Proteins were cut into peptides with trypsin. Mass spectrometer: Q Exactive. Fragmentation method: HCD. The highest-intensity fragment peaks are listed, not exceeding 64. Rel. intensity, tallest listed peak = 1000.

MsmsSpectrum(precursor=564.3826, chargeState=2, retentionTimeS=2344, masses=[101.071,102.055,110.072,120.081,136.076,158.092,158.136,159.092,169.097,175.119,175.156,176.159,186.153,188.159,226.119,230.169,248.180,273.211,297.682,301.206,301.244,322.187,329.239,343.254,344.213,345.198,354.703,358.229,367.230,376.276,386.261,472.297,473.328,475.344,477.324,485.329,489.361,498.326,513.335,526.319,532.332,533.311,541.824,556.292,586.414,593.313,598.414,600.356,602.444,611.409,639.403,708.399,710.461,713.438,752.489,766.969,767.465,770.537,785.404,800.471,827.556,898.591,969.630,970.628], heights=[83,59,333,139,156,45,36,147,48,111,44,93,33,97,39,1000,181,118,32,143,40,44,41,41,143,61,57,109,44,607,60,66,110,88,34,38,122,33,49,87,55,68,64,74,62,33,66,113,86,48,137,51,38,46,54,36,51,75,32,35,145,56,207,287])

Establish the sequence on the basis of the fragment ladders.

The precursor at m/z 564.3826, charge 2+, has a neutral mass of 1126.751 Da.

Stepping through the y ions from the C-terminus, beginning from water plus a proton (19.018):
y1 376.276: +357.258 = K(+229.16)
y2 489.361: +113.085 = L/I
y3 602.444: +113.083 = L/I
y5 770.537: +168.093 = a mass that would fit A + P
y6 827.556: +57.019 = G
MH+ minus the last y ion: 300.20 = A with the terminal +229.16

b ladder (N-terminus first), start = proton (1.007):
b1 301.206: +300.199 = A with the terminal +229.16
b2 358.229: +57.023 = G
b4 526.319: +168.090 = a mass that would fit A + P
b5 639.403: +113.084 = L/I
b6 752.489: +113.086 = L/I
From the last b ion to the whole peptide (MH+ - H2O): 357.26 = K(+229.16)

Combined: (tmt)-AG<gap 168.090>LLK(tmt). These steps give only the mass of each gap. Read L as L or I.

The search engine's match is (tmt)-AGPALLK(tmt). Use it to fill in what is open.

PA accounts for the 168.090 gap (calc. 168.090).
Peptide mass: 1126.748 Da (calculated).

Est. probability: 99%
What each peak is: 226.12 is GPA internal, 230.17 is cleaved tag, 273.21 is a1, 301.21 is b1, 358.23 is b2, 376.28 is y1, 489.36 is y2, 498.33 is a4, 526.32 is b4, 602.44 is y3, 611.41 is a5, 639.40 is b5, 752.49 is b6, 770.54 is y5, 827.56 is y6